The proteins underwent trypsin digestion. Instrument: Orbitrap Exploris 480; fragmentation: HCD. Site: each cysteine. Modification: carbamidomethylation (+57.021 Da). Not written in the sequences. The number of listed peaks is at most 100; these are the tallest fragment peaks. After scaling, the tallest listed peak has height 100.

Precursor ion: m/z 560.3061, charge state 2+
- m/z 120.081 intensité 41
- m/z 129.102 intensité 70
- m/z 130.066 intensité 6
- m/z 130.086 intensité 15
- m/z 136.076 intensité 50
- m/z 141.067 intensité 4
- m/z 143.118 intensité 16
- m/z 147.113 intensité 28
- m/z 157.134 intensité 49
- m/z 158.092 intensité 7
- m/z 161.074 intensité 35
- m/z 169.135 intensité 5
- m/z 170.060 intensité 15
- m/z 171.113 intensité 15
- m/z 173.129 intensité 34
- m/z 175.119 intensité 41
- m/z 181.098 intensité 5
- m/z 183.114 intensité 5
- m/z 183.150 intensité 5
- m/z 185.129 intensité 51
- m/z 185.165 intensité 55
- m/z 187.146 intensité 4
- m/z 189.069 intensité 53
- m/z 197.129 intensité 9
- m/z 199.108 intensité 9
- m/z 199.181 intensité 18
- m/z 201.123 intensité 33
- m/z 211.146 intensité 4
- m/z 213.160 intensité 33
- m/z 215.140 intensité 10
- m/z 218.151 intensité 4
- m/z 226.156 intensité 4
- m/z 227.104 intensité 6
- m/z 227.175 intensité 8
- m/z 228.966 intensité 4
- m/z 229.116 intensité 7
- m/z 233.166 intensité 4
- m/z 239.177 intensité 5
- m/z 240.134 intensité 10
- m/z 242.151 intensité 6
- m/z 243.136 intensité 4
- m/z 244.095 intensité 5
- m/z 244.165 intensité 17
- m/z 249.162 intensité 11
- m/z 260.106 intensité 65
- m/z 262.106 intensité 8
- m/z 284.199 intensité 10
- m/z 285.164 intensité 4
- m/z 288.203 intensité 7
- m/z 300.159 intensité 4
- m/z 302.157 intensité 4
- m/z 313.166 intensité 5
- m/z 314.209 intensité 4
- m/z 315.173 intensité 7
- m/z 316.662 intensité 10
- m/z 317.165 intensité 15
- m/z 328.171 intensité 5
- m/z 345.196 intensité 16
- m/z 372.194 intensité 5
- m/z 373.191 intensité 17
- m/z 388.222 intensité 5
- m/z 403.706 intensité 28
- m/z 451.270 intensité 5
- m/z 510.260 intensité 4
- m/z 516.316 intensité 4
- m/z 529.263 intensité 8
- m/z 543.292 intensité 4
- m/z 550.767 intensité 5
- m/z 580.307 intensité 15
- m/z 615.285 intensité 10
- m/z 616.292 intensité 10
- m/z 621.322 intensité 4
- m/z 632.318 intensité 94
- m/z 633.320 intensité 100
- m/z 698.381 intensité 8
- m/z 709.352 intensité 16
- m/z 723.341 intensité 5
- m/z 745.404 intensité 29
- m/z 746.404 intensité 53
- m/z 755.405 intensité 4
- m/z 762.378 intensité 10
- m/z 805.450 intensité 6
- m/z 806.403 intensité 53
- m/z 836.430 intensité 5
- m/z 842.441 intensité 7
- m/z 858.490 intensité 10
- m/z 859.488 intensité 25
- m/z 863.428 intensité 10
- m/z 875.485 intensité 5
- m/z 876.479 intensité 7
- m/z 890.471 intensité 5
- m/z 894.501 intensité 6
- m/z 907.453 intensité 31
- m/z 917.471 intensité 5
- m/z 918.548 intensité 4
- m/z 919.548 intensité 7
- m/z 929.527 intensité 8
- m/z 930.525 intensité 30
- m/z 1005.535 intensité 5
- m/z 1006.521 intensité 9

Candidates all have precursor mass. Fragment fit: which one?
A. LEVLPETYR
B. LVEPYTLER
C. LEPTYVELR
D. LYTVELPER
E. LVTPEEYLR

E, sequence LVTPEEYLR. Matched b and y ions by option: 3 for A, 4 for B, 5 for C, 2 for D and 11 for E.

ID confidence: very high
Peak annotations: 136.08 imm Y, 158.09 y_1-NH3, 175.12 y_1, 185.17 a_2, 213.16 b_2, 288.20 y_2, 314.21 b_3, 403.71 y_6++, 451.27 y_3, 580.31 y_4, 709.35 y_5, 806.40 y_6, 907.45 y_7, 1006.52 y_8